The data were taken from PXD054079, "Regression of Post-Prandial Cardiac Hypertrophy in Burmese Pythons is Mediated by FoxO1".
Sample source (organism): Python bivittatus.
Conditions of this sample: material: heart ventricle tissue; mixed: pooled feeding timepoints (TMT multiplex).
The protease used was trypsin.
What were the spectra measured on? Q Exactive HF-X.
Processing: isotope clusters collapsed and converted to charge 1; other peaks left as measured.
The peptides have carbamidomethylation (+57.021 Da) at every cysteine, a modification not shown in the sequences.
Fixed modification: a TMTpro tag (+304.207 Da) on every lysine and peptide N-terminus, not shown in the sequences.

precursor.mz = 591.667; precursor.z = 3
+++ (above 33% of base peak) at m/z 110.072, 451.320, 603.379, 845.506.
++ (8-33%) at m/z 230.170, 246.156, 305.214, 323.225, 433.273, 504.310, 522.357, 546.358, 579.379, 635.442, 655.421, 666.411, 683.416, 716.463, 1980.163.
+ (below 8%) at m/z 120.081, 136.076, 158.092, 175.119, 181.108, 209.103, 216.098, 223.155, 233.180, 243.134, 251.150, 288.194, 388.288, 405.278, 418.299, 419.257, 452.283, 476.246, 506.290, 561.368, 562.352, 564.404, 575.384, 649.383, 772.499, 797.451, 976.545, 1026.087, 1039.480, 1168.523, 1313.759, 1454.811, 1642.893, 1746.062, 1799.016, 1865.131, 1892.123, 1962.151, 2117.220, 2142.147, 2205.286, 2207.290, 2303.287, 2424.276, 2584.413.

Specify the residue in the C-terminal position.
K, lysine.

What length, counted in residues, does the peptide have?
A total of 10 residues.

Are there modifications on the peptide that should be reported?
No, nothing to report.

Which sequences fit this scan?
QAVIEMMSQK, confident, 99%

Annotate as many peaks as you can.
216.098 [SQ internal]; 243.134 [IE internal]; 305.214 [whole tag]; 405.278 [a1]; 433.273 [b1]; 451.320 [y1]; 504.310 [b2]; 561.368 [y2-H2O]; 562.352 [y2-NH3]; 575.384 [a3]; 579.379 [y2]; 603.379 [b3]; 649.383 [y3-NH3]; 666.411 [y3]; 716.463 [b4]; 797.451 [y4]; 845.506 [b5]; 976.545 [b6]

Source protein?
Prefoldin subunit 5 (PFDN5, A0A9F2N7D4), residues 129 to 138.